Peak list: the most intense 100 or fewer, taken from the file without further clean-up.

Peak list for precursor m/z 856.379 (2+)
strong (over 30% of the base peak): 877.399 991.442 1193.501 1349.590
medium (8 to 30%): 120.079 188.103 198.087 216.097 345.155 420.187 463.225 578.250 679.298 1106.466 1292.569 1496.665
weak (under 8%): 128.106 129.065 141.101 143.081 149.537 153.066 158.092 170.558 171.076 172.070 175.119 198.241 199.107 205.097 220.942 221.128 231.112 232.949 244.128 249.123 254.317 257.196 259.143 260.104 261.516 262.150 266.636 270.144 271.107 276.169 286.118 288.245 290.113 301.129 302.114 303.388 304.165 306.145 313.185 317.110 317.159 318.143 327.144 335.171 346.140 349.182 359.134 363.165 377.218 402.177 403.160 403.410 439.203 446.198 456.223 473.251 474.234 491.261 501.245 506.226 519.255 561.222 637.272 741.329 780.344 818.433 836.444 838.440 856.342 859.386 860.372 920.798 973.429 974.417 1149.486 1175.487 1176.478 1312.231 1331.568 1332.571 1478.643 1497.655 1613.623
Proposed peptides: {"NTFGVSDNPTTDNSSR": 0.99}
Bonds covered: 14 of 15; Source protein: Putative heat shock protein 70 (Hsp70)-interacting protein (A0A3Q0KH17); Position in protein: 248-263; Protein's organism: Schistosoma mansoni; Neutral mass: 1710.743 Da; Order not fixed by the main ion series: N1-T2
Fragment ions: 120.079 immonium F | 158.092 y1-NH3 | 175.119 y1 | 188.103 a2 | 198.087 b2-H2O | 199.107 internal PT | 205.097 internal FG | 216.097 b2 | 221.128 internal TF-CO | 231.112 internal TF-H2O | 244.128 internal GVS | 249.123 internal TF | 262.150 y2 | 304.165 internal FGV | 306.145 internal TFG | 317.110 internal SDN | 335.171 a3 | 345.155 b3-H2O | 346.140 b3-NH3 | 349.182 y3 | 363.165 b3 | 402.177 b4-H2O | 403.160 b4-NH3 | 420.187 b4 | 439.203 y8^2 | 446.198 y4-NH3 | 463.225 y4 | 491.261 a5 | 501.245 b5-H2O | 519.255 b5 | 561.222 y5-NH3 | 578.250 y5 | 679.298 y6 | 780.344 y7 | 859.386 y8-H2O | 860.372 y8-NH3 | 877.399 y8 | 973.429 y9-H2O | 974.417 y9-NH3 | 991.442 y9 | 1106.466 y10 | 1175.487 y11-H2O | 1176.478 y11-NH3 | 1193.501 y11 | 1292.569 y12 | 1331.568 y13-H2O | 1332.571 y13-NH3 | 1349.590 y13 | 1478.643 y14-H2O | 1496.665 y14 | 1497.655 y14+i

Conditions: Material from Schistosoma mansoni was analysed. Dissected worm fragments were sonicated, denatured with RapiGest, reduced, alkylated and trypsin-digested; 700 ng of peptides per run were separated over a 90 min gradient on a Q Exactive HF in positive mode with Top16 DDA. Sample conditions: material: esophageal fragment of adult worm; time: adult, 45 days after mouse infection. Proteins were subjected to digestion with trypsin. Mass spectrometer: Q Exactive HF.